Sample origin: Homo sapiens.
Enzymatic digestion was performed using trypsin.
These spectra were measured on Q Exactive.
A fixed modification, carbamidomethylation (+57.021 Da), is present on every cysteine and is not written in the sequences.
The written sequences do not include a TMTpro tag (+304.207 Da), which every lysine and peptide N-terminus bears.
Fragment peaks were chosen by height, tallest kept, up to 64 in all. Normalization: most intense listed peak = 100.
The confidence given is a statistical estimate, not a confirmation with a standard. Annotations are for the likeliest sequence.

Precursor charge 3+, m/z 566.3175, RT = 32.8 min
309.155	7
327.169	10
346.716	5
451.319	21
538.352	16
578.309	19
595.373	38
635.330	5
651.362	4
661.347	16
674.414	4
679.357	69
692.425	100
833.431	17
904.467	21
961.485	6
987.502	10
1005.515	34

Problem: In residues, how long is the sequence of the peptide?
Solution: 12 residues long.

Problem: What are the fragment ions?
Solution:
mz,ion
451.32,y1 +K
538.35,y2 +S
595.37,y3 +G
692.43,y4 +P
346.72,y4^2+
578.31,b3 +GSE
679.36,b4 +T
833.43,b6 +PG
904.47,b7 +A
1005.52,b8 +T
674.41,y4-H2O
661.35,b4-H2O
987.50,b8-H2O
651.36,a4

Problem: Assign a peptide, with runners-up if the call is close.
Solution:
#1 GSETPGATPGSK 0.99

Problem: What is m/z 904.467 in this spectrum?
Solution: m/z 904.467 is b7: the first 7 residues (GSETPGA), charge 1+.

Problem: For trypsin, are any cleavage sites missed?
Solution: Zero.